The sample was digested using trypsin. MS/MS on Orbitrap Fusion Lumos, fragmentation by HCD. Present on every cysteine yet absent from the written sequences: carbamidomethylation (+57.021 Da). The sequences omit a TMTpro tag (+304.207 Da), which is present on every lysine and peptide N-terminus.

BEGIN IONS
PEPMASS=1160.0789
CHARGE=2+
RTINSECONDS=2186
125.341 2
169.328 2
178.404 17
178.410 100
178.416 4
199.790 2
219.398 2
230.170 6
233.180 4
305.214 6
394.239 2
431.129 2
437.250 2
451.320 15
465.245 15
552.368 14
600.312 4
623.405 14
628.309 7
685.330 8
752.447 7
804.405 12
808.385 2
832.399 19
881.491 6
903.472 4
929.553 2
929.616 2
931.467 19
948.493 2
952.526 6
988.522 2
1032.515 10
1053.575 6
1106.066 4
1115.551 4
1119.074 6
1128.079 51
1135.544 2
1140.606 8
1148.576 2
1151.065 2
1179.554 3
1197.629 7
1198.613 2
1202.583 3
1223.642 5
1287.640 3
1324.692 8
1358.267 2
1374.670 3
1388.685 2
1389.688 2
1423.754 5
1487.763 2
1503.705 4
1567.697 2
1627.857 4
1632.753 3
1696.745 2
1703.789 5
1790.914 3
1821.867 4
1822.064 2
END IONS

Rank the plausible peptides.
CYGFVTM(ox)STAEEATK [almost certain, 99%]

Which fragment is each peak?
1128.08 parent-CH4SO++, 832.40 b(4), 931.47 b(5), 465.25 b(1), 451.32 y(1), 623.41 y(3), 552.37 y(2), 804.41 a(4), 1032.52 b(6), 685.33 b(3), 1324.69 y(10)-CH4SO, 1140.61 y(8), 752.45 y(4), 628.31 b(2), 305.21 intact tag, 952.53 y(6), 881.49 y(5), 1053.58 y(7), 1223.64 y(9)-CH4SO, 1423.75 y(11)-CH4SO, 1703.79 b(13)-CH4SO, 1503.71 b(11)-CH4SO, 1115.55 b(7)-CH4SO, 600.31 a(2), 1627.86 y(13)-CH4SO, 903.47 a(5), 1374.67 b(10)-CH4SO, 1179.55 b(7), 1202.58 b(8)-CH4SO, 1790.91 y(14)-CH4SO, 1632.75 b(12)-CH4SO, 1287.64 y(9), 1487.76 y(11), 1389.69 y(10) 13C, 437.25 a(1), 1151.07 parent-H2O++, 1388.69 y(10), 1567.70 b(11), 1696.75 b(12)